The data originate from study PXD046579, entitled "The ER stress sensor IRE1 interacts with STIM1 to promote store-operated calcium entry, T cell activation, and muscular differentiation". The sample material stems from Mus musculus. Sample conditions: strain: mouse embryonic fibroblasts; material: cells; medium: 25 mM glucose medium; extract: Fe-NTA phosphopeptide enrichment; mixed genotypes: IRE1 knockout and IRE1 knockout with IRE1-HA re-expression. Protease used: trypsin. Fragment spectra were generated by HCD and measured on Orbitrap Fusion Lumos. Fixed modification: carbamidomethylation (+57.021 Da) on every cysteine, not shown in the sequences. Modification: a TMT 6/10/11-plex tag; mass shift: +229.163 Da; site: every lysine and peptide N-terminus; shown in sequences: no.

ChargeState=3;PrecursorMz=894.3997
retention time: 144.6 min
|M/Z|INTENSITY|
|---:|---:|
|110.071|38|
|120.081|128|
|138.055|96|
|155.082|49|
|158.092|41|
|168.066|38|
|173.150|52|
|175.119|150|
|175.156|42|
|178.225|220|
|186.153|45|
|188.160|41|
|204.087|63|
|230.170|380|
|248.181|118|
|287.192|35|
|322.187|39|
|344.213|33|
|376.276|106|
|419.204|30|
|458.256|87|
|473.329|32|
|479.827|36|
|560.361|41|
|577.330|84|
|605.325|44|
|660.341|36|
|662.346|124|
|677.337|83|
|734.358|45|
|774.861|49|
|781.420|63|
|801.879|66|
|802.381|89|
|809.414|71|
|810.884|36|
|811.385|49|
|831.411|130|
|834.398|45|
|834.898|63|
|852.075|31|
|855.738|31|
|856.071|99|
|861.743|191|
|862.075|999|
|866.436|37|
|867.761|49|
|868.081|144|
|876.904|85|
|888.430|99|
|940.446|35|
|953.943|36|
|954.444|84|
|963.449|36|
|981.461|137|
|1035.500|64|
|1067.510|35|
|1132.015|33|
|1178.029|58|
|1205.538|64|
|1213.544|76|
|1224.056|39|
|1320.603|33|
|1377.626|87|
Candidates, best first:
  GGNFGFGDS(+79.97)RGGGGNFGPGPGSNFR [99%]
Modified residues: phosphorylation on S9; Formula: C110[13C]4H163N35[15N]O38P; Calculated monoisotopic mass: 2680.1771 Da; Bonds covered: 17 of 24; Taxon: Mus musculus; Neutral mass: 2680.177 Da
Fragment matches:
ion	m/z
cleaved tag	230.170
precursor-H3PO4(3+)	861.743
y1	175.119
b8	981.461
y8	831.411
imm. F	120.081
b5	662.346
y9	888.430
y17-H3PO4(2+) M+1	802.381
b3	458.256
y15	1377.626
b17-H3PO4(2+)	876.904
a4	577.330
y6	677.337
b6	809.414
y17-H3PO4(2+)	801.879
y10	1035.500
a6	781.420
b15-H3PO4(2+)	774.861
y7	734.358
b4	605.325
y1-NH3	158.092
y2	322.187
b7	866.436
b8-H2O	963.449
b19-H3PO4(2+)	953.943
b1	287.192
y14	1320.603
b2	344.213
y3-NH3	419.204